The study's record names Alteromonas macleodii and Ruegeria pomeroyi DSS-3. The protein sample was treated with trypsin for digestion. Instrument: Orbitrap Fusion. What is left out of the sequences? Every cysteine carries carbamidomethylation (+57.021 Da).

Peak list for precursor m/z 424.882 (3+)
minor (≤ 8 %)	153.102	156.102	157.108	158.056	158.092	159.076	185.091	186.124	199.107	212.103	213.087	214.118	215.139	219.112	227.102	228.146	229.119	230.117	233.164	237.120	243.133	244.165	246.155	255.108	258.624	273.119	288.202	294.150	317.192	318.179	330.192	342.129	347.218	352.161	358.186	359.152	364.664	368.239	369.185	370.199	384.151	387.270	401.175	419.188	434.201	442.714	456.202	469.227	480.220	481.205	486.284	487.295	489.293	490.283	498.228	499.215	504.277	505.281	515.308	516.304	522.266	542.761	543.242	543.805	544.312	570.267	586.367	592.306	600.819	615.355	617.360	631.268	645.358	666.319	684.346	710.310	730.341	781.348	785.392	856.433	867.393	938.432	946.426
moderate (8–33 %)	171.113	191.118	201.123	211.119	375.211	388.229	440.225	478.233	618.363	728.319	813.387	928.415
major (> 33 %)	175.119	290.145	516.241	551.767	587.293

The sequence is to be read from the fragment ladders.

Precursor neutral mass is 1271.624 Da (m/z 424.882, charge state 3+).

For the y series, read from the C-terminus and start from water plus a proton (19.018):
y1 175.119: +156.101 = R
y2 290.145: +115.026 = D
y3 419.188: +129.043 = E
y4 516.241: +97.053 = P
y5 631.268: +115.027 = D
y6 728.319: +97.051 = P
From the last y ion to the intact peptide (MH+): 544.31 = a gap, left open

Take a proton (1.007) as the start and read the b series from the N-terminus:
b2 171.113: +170.106 = possibly A + V, or G + L/I (order not shown)
b3 318.179: +147.066 = F

The complement of y 728.319 lies 227.14 from b 318.179: possibly A + R, or L/I + N, or Q + V (order not shown)

These singly charged ions give only part of the sequence: (170.106 Da)F(227.14 Da)PDPEDR.

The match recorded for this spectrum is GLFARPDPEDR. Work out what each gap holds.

- GL: calculated 170.106, observed 170.106
- AR: calculated 227.138, observed 227.14
Whole peptide: calculated 1271.626 Da, measured 1271.624.

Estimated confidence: very high
Marked peaks:
ion	m/z
b2-H2O	153.10
y1-H2O	157.11
y1-NH3	158.09
b2	171.11
y1	175.12
internal PD-CO	185.09
internal FA-CO	191.12
internal PE-CO	199.11
internal PD	213.09
internal FA	219.11
internal PE	227.10
internal AR	228.15
y4^2	258.62
y2-NH3	273.12
y2	290.15
b3	318.18
internal DPE	342.13
y6^2	364.66
internal RPD	369.19
b7-H2O^2	370.20
internal FAR	375.21
y3-H2O	401.18
y3	419.19
y7-NH3^2	434.20
internal ARPD	440.23
y7^2	442.71
y8-H2O^2	469.23
y8^2	478.23
y4-H2O	498.23
y4-NH3	499.22
y4	516.24
y9-H2O^2	542.76
y9^2	551.77
y5	631.27
y6-H2O	710.31
y6	728.32
y7-NH3	867.39
y8-NH3	938.43